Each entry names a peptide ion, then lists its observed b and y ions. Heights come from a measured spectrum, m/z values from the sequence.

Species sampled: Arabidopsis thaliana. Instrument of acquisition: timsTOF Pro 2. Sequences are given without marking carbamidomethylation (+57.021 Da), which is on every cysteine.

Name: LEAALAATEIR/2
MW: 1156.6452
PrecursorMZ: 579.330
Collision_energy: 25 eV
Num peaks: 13
314.171 767 b(3)+
385.208 999 b(4)+
498.292 171 b(5)+
518.293 463 y(4)+
569.329 283 b(6)+
589.330 579 y(5)+
640.366 249 b(7)+
660.367 523 y(6)+
741.414 249 b(8)+
773.452 360 y(7)+
844.489 304 y(8)+
915.526 377 y(9)+
1044.568 437 y(10)+

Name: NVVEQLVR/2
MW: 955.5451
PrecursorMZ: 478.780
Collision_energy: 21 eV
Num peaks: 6
274.187 877 y(2)+
442.230 709 b(4)+
515.330 785 y(4)+
644.373 747 y(5)+
743.441 999 y(6)+
842.509 328 y(7)+

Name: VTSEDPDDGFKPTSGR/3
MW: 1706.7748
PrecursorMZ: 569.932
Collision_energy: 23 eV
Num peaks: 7
517.273 598 y(5)+
532.225 542 b(5)+
540.259 561 y(10)++
588.786 999 y(11)++
646.299 395 y(12)++
754.337 888 y(14)++
792.436 586 y(7)+

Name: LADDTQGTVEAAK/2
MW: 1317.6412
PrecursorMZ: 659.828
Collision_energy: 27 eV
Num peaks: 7
517.298 789 y(5)+
644.289 442 b(6)+
675.367 999 y(7)+
803.426 673 y(8)+
904.473 72 y(9)+
1101.506 456 b(11)+
1134.527 319 y(11)+

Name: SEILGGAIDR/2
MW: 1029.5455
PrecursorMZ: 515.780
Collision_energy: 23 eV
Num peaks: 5
443.250 421 b(4)+
531.289 35 y(5)+
588.310 567 y(6)+
701.394 999 y(7)+
814.478 354 y(8)+

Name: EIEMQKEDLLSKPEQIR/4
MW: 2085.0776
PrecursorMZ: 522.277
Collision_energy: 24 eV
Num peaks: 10
321.682 598 y(5)++
429.246 634 y(7)++
485.788 999 y(8)++
599.843 879 y(10)++
642.357 526 y(5)+
664.364 389 y(11)++
728.412 676 y(12)++
770.452 539 y(6)+
857.484 634 y(7)+
970.568 287 y(8)+

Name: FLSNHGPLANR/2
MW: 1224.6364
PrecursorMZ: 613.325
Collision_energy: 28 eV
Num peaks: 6
570.336 878 y(5)+
599.294 991 b(5)+
627.357 870 y(6)+
656.315 749 b(6)+
764.416 893 y(7)+
965.491 999 y(9)+